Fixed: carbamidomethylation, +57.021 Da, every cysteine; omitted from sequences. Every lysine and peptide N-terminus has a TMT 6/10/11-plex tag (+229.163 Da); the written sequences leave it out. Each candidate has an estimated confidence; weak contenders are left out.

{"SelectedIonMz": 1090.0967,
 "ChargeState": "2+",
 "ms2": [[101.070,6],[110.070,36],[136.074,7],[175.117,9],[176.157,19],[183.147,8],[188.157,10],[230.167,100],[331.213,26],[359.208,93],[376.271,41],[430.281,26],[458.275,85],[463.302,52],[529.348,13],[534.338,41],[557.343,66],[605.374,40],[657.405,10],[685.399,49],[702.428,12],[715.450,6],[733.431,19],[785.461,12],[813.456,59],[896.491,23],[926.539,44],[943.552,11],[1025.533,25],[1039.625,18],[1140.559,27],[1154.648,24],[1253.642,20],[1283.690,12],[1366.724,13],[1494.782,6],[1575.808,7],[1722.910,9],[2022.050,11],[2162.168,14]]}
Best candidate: EVVQQLIDEYQAASK
ID confidence: 99%
Mods: only the fixed ones
Elemental formula: C91[13C]8H161N21[15N]2O31
Precursor error: -6.9 ppm
Cleavages seen: 14 of 14
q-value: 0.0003
Assignments: immonium Q at 101.070; immonium Y at 136.074; intact tag at 230.167; a1 at 331.213; b1 at 359.208; y1 at 376.271; a2 at 430.281; b2 at 458.275; y2 at 463.302; a3 at 529.348; y3 at 534.338; b3 at 557.343; y4 at 605.374; a4 at 657.405; b4 at 685.399; y5 at 733.431; a5 at 785.461; b5 at 813.456; y6 at 896.491; b6 at 926.539; y7 at 1025.533; b7 at 1039.625; y8 at 1140.559; b8 at 1154.648; y9 at 1253.642; b9 at 1283.690; y10 at 1366.724; y11 at 1494.782

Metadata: The sample was obtained from Nematostella vectensis. Enzyme: trypsin. The mass spectrometer used for acquisition was Q Exactive.